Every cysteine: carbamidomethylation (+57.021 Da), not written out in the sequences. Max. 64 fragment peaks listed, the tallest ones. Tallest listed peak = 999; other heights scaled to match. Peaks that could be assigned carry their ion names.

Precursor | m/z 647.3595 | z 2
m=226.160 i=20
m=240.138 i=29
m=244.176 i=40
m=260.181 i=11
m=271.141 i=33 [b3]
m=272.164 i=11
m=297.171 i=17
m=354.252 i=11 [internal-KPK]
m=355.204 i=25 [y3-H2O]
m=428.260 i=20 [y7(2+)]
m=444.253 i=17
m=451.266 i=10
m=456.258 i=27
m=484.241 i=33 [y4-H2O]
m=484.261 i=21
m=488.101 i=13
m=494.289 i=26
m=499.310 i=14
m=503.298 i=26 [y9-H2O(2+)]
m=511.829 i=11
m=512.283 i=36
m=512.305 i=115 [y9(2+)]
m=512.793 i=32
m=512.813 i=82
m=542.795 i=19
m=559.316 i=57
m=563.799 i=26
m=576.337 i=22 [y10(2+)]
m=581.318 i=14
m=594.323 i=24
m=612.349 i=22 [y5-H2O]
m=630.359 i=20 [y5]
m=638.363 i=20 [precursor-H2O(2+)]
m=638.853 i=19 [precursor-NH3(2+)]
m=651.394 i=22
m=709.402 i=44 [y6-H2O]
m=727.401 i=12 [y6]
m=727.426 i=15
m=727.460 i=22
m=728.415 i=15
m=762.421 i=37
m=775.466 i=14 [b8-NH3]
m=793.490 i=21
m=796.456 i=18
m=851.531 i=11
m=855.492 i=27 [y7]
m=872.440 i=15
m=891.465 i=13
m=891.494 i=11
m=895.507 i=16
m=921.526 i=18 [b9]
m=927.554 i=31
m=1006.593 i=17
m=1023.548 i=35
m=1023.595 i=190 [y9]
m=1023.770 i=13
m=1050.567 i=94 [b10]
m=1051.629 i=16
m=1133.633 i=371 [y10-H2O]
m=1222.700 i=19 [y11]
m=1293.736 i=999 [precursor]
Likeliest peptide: AAQPAKPKEEPK (99%)
PTMs: none | Formula: C57H96N16O18 | Theoretical neutral mass: 1292.7089 Da | Explained intensity: 71% | Bonds covered: 8 of 11 | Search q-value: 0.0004 | Protein match: Probable elongation factor 1-gamma 1 (At1g09640, O04487) | Residues: 220-231 | Order taken from the database: P4-A5, K8-E9, P11-K12

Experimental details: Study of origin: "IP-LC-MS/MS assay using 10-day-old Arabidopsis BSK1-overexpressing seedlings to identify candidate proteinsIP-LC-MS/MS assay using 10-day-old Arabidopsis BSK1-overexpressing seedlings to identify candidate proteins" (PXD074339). Sample: Arabidopsis thaliana. Digestion protease: trypsin. The instrument in this experiment was timsTOF Pro; ions were fragmented by CID.